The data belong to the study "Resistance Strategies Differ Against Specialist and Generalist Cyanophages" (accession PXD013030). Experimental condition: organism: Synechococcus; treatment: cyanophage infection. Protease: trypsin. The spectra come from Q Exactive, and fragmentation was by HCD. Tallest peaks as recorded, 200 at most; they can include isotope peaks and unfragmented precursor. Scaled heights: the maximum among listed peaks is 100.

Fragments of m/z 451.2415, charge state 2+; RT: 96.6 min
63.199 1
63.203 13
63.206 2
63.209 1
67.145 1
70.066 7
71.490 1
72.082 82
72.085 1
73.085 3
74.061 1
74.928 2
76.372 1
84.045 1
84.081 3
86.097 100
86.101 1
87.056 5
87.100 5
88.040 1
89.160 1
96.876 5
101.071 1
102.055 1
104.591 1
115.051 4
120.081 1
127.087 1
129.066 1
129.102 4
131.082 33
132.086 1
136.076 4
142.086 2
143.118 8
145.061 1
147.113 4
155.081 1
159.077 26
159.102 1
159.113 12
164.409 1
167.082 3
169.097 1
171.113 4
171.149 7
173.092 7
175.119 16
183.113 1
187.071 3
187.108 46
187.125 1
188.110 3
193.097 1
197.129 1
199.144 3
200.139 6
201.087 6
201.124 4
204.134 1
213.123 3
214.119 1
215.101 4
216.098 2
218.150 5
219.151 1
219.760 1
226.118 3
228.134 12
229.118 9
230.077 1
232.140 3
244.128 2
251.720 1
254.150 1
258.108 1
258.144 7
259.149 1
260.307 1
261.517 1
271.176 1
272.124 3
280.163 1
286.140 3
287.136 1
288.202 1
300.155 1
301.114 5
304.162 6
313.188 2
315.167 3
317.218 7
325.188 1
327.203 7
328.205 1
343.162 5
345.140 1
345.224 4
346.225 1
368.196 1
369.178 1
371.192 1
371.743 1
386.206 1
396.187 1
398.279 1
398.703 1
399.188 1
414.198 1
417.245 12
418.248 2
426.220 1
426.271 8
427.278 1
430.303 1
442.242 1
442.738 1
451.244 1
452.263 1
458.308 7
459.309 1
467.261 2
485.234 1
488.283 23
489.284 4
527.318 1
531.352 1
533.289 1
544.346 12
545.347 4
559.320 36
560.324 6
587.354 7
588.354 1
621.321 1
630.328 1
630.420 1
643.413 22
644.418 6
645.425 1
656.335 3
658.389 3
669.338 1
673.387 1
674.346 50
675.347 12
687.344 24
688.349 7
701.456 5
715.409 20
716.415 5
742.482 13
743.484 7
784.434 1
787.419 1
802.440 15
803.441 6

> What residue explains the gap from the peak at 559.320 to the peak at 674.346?
The distance between the peaks is 115.026, which fits the residue mass of aspartate (D), 115.027.

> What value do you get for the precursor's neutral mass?
900.468 Da = 2 × (m/z − 1.00728).

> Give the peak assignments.
| m/z | ion |
|---|---|
| 84.045 | immonium E-18 |
| 86.097 | immonium L/I |
| 87.056 | a(2) |
| 87.100 | immonium L/I M+1 |
| 88.040 | immonium D |
| 102.055 | immonium E |
| 115.051 | b(2) |
| 175.119 | y(1) |
| 200.139 | a(3) |
| 228.134 | b(3) |
| 258.108 | internal DAA |
| 280.163 | y(5)(2+) |
| 286.140 | internal GLD |
| 287.136 | y(2)-17 |
| 300.155 | internal LDA |
| 304.162 | y(2) |
| 315.167 | a(4) |
| 343.162 | b(4) |
| 371.192 | internal LDAA |
| 386.206 | a(5) |
| 396.187 | b(5)-18 |
| 414.198 | b(5) |
| 417.245 | y(3) |
| 418.248 | y(3) M+1 |
| 451.244 | parent(2+) |
| 485.234 | b(6) |
| 488.283 | y(4) |
| 489.284 | y(4) M+1 |
| 559.320 | y(5) |
| 560.324 | y(5) M+1 |
| 656.335 | y(6)-18 |
| 674.346 | y(6) |
| 675.347 | y(6) M+1 |

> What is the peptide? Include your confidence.
GGLDAALER
Confidence in the match: 0.99
Other possibilities: none found
Probably mixed in: SAVVNLVAK [z=2] - y(1) 147.113, b(2) 159.077, y(2) 218.150, b(3) 258.144, y(3) 317.218, y(4) 430.303, y(5) 544.346, y(6) 643.413, y(7) 742.482